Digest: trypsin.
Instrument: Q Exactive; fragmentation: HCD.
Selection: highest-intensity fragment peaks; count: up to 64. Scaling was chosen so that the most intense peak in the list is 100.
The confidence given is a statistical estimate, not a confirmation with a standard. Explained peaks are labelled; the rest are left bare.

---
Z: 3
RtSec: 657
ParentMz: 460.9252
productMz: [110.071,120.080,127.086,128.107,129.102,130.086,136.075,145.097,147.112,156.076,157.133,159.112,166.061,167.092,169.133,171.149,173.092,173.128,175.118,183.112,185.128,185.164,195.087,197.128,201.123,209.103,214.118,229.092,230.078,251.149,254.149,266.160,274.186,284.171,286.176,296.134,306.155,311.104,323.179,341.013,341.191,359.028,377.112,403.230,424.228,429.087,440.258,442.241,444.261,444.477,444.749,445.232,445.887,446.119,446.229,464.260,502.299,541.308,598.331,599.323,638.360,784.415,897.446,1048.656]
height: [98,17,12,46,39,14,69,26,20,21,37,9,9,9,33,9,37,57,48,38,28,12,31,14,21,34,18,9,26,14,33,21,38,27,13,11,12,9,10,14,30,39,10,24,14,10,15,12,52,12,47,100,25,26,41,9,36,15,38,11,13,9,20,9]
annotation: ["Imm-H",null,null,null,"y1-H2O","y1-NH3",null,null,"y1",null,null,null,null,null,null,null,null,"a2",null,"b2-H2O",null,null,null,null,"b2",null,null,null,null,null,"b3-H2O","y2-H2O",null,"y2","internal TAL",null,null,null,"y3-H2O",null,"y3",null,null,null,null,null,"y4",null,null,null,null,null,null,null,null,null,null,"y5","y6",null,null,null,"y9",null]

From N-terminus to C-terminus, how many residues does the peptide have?
It has 14 residues.

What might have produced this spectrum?
1. VTALVNNAGTVGHK (confidence 99%)

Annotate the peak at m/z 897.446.
The peak at m/z 897.446 belongs to y9, i.e. the last 9 residues (NNAGTVGHK), charge 1+.

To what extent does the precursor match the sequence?
The error is +1.2 ppm relative to the theoretical m/z of 460.9246.

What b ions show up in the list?
b2.